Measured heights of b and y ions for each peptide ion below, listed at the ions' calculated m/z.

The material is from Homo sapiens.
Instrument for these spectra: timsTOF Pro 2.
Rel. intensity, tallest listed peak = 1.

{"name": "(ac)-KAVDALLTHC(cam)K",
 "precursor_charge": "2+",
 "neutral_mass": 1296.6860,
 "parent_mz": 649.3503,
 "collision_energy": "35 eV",
 "Mz": [307.143, 444.202, 545.250, 640.366, 658.334, 771.418, 957.482, 1127.588],
 "int": [0.63, 0.45, 1.00, 0.46, 0.13, 0.43, 0.50, 0.13],
 "annotation": ["y2", "y3", "y4", "b6", "y5", "y6", "y8", "y10"]}

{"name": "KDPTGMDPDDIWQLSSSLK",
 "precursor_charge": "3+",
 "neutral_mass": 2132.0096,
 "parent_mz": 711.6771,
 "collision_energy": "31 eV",
 "Mz": [474.761, 499.251, 521.293, 536.716, 634.377, 686.298, 745.319, 762.436, 846.401, 948.515, 957.398, 1072.425, 1185.509, 1291.653, 1388.706],
 "int": [0.18, 0.14, 1.00, 0.85, 0.55, 0.33, 0.37, 0.58, 0.48, 0.99, 0.15, 0.14, 0.14, 0.34, 0.30],
 "annotation": ["y8 2+", "b5", "y5", "b10 2+", "y6", "b12 2+", "b7", "y7", "y15 2+", "y8", "b9", "b10", "b11", "y11", "y12"]}

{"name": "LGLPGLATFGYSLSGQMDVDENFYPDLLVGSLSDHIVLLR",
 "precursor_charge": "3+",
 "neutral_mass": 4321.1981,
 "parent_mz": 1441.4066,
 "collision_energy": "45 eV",
 "Mz": [401.287, 622.392, 874.009, 1090.593, 1150.618, 1177.625, 1208.131, 1290.709, 1308.763, 1377.741, 1444.729, 1516.755, 1573.297, 1616.813],
 "int": [0.65, 1.00, 0.44, 0.26, 0.12, 0.11, 0.27, 0.12, 0.72, 0.16, 0.72, 0.36, 0.48, 0.11],
 "annotation": ["y3", "b7", "y16 2+", "b11", "y20 2+", "b12", "y21 2+", "b13", "y12", "b14", "y25 2+", "y27 2+", "y28 2+", "y29 2+"]}

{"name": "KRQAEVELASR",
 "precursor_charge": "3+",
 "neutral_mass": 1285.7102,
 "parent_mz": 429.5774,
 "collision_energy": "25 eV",
 "Mz": [262.151, 307.174, 333.188, 356.709, 413.262, 421.230, 446.272, 484.299, 575.315, 613.342, 674.383, 712.410, 841.453, 874.463],
 "int": [0.15, 0.59, 0.29, 0.18, 0.13, 0.31, 0.48, 0.33, 1.00, 0.69, 0.15, 0.08, 0.24, 0.28],
 "annotation": ["y2", "b5 2+", "y3", "b6 2+", "b3", "b7 2+", "y4", "b4", "y5", "b5", "y6", "b6", "b7", "y8"]}